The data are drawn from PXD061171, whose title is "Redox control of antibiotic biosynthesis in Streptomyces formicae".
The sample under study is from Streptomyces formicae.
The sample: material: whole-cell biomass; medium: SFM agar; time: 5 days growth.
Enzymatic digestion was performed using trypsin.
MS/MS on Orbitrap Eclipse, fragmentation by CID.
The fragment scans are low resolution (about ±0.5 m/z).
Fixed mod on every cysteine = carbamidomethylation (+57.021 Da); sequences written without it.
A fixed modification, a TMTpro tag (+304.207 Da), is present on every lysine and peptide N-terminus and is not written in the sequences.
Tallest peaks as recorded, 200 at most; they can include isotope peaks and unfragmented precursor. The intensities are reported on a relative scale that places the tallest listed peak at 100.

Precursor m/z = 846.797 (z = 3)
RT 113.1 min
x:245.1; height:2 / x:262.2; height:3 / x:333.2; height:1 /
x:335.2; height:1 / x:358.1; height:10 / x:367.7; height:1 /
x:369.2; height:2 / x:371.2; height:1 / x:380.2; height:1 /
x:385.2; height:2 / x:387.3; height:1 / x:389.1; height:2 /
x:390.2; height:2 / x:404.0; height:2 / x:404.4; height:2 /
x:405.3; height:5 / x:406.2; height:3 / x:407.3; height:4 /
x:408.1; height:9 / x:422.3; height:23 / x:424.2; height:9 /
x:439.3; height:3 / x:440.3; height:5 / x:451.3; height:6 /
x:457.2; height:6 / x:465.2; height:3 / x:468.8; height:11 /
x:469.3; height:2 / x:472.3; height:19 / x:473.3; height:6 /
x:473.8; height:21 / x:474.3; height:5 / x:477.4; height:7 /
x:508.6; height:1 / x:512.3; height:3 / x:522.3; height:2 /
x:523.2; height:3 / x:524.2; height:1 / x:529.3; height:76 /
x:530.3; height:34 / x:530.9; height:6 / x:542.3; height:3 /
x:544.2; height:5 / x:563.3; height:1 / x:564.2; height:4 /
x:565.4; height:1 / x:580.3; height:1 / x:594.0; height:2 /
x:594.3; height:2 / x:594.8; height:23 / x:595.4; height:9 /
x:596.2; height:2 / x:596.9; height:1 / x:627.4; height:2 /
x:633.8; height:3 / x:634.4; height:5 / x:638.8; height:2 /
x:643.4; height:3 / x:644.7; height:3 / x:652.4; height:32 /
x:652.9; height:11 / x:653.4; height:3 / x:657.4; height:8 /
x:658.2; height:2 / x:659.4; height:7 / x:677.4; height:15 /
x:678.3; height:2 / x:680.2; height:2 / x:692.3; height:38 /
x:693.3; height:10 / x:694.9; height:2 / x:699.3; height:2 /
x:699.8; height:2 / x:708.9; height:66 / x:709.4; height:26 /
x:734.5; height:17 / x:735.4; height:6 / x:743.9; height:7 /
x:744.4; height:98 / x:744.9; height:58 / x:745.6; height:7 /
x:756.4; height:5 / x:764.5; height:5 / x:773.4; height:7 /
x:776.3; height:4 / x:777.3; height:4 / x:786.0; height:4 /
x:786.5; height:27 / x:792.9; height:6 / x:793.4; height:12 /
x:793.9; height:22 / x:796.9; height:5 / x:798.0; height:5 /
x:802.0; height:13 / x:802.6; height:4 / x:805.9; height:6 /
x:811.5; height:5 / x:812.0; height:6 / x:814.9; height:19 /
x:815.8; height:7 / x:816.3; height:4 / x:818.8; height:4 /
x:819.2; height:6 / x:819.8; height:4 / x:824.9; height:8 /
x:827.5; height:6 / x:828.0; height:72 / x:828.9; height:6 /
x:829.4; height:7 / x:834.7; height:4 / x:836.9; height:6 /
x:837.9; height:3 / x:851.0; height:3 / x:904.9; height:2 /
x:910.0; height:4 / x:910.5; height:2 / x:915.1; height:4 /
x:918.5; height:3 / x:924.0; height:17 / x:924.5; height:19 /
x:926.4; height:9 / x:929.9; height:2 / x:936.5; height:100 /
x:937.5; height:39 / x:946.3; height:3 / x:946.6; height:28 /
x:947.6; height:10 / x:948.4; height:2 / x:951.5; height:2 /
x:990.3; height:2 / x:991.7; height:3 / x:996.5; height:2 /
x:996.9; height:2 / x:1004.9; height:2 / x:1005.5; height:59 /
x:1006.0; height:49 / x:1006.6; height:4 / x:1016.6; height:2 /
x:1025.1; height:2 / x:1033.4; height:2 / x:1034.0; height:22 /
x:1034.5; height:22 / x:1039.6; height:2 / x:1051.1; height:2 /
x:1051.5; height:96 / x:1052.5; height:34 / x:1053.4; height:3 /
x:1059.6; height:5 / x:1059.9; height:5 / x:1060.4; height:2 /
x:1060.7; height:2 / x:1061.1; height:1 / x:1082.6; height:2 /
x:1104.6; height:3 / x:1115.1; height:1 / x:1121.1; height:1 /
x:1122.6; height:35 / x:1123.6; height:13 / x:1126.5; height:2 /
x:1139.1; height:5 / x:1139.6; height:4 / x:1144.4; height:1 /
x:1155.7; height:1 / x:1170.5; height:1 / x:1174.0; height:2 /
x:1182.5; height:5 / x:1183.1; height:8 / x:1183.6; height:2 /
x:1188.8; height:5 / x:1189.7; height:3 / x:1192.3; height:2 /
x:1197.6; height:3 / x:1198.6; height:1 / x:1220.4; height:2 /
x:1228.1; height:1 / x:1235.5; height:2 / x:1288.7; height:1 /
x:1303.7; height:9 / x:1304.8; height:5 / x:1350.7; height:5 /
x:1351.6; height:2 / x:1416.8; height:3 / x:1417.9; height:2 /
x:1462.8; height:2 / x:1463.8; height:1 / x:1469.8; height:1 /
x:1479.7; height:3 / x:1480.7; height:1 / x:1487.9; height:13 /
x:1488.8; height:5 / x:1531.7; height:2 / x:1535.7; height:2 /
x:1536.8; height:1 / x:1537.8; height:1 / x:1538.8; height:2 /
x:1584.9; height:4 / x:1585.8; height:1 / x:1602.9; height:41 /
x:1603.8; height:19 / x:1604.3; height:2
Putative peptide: TASIGLVLEDLADPFYGPLSR
Estimated probability: 99%
Mods: only the fixed ones
Calculated mass: 2537.3702 Da
Matched intensity: 57%
Cleavages seen: 15 of 20
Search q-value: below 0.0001
Neutral mass: 2537.369 Da
Assigned peaks: 262.2 y2, 358.1 y3-NH3, 424.2 b6(2+), 468.8 y8(2+), 472.3 y4, 473.3 y4 iso1, 473.8 b7(2+), 477.4 b2, 512.3 y5-NH3, 529.3 y5, 530.3 y5 iso1, 652.4 b10(2+), 677.4 b4, 678.3 b4 iso1, 692.3 y6, 693.3 y6 iso1, 708.9 b11(2+), 734.5 b5, 744.4 b12(2+), 796.9 y14(2+), 802.0 b13(2+), 918.5 y8-H2O, 924.0 b15(2+), 936.5 y8, 937.5 y8 iso1, 946.6 b7, 947.6 b7 iso1, 1005.5 b16(2+), 1034.0 b17(2+), 1051.5 y9, 1052.5 y9 iso1, 1059.6 b8, 1122.6 y10, 1123.6 y10 iso1, 1188.8 b9, 1189.7 b9 iso1, 1303.7 b10, 1304.8 b10 iso1, 1350.7 y12, 1351.6 y12 iso1, 1416.8 b11, 1417.9 b11 iso1, 1479.7 y13, 1480.7 y13 iso1, 1487.9 b12, 1488.8 b12 iso1, 1584.9 b13-H2O, 1585.8 b13-H2O iso1, 1602.9 b13, 1603.8 b13 iso1